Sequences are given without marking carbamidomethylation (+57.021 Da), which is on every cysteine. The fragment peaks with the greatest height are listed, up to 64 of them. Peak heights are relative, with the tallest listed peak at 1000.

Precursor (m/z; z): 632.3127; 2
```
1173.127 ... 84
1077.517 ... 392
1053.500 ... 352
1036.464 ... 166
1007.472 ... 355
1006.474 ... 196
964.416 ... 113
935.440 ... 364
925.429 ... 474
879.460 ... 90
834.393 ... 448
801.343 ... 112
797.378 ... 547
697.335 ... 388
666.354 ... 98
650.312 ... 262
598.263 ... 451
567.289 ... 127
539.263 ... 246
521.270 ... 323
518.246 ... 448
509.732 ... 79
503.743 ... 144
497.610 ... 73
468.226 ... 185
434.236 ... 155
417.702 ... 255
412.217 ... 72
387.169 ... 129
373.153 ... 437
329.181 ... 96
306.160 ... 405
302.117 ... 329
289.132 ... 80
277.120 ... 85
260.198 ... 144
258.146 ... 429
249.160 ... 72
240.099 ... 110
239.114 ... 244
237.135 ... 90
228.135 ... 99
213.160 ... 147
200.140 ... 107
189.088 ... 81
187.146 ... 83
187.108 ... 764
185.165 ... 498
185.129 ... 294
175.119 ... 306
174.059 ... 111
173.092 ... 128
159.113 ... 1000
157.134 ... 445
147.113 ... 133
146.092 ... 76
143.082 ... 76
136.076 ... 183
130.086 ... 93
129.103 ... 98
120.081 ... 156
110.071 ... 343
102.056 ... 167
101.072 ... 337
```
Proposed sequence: SVAATHVYEMR, probability 99%
Mods: none | Monoisotopic mass: 1262.6078 Da | Error: +2.4 ppm | Bond coverage: 8 of 10 | Specificity: one end was not made by the enzyme
Annotated peaks:
175.12: y(1)
306.16: y(2)
598.26: y(4)
697.34: y(5)
834.39: y(6)
417.70: y(6) 2+
935.44: y(7)
468.23: y(7) 2+
1006.47: y(8)
503.74: y(8) 2+
1077.52: y(9)
539.26: y(9) 2+
187.11: b(2)
258.15: b(3)
329.18: b(4)
567.29: b(6)
666.35: b(7)
289.13: y(2)-NH3
412.22: b(5)-H2O
159.11: a(2)
143.08: int AA
173.09: int AT
237.14: int HV
239.11: int TH
102.06: Imm-E
110.07: Imm-H
136.08: Imm-Y

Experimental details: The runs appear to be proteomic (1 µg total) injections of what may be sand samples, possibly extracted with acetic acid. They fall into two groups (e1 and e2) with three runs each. Protein digestion was performed with trypsin. Fragmentation by HCD.